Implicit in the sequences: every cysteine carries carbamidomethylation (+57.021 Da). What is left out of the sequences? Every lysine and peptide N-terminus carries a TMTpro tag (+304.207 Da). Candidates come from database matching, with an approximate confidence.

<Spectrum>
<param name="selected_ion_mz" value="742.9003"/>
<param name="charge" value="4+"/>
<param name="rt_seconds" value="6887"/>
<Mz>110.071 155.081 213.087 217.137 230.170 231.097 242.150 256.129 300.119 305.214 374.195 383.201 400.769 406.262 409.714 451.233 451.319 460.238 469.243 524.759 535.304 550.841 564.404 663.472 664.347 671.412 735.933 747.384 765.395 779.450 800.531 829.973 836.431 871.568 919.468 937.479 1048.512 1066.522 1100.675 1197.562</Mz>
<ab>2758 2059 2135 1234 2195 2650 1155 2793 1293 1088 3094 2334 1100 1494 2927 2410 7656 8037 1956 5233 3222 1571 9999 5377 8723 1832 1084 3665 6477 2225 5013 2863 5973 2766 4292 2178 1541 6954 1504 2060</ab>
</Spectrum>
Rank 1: TEETATEMLTSELQTQAHVIK
Match probability: 99%
Modifications: only the fixed ones | Elemental formula: C115[13C]14H216N28[15N]4O44S | Mass error: +0.0 ppm | Matched intensity: 74% | Bond coverage: 18 of 20 | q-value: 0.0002 | Precursor neutral mass: 2967.572 Da
Ion assignments: y1 (451.32); y2 (564.40); y3 (663.47); y4 (800.53); y4++ (400.77); y5 (871.57); y7 (1100.68); y7++ (550.84); y9++ (671.41); y10++ (735.93); y11++ (779.45); y12++ (829.97); b1 (406.26); b2 (535.30); b3 (664.35); b4 (765.40); b5 (836.43); b6 (937.48); b7 (1066.52); b8 (1197.56); b4-H2O (747.38); b6-H2O (919.47); b7-H2O (1048.51); internal ET-H2O (213.09); internal ET (231.10); internal LQ (242.15); imm. H (110.07); intact tag (305.21)

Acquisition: The sample is from Homo sapiens. Proteolysis was carried out with trypsin. Setup: Orbitrap Exploris 480, HCD.